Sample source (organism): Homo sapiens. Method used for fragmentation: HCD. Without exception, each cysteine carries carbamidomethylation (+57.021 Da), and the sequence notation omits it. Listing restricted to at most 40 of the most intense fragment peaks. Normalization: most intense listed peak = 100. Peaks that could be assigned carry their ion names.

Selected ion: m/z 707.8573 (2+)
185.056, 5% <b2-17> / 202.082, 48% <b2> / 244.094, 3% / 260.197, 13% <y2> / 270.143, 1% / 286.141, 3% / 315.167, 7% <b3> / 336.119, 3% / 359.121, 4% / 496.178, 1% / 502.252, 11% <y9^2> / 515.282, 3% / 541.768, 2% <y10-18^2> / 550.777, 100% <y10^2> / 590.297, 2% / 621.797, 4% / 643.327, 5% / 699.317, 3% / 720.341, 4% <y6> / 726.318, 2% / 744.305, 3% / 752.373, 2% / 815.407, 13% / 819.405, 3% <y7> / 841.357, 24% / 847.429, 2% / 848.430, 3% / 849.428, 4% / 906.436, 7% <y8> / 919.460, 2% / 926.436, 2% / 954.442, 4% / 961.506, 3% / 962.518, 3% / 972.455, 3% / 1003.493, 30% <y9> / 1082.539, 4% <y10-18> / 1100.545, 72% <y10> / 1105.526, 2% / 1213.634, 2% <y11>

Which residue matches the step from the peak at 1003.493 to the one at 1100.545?
Observed 97.052, residue mass 97.053, matched to proline (P).

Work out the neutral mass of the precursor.
Taking the proton mass 1.00728 off the m/z and then multiplying by 2 gives 1413.700 Da.

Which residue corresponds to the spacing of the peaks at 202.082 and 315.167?
The gap is 113.085, which matches leucine or isoleucine (L/I), residue mass 113.084.

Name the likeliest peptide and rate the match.
SNIPPSVSEEDLK (very high, 99%)

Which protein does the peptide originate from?
Polypyrimidine tract-binding protein 1 (PTBP1, P26599), residues 485 to 497.

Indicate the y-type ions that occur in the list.
y2, y6, y7, y8, y9, y10 and y11.

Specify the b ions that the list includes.
b2 and b3.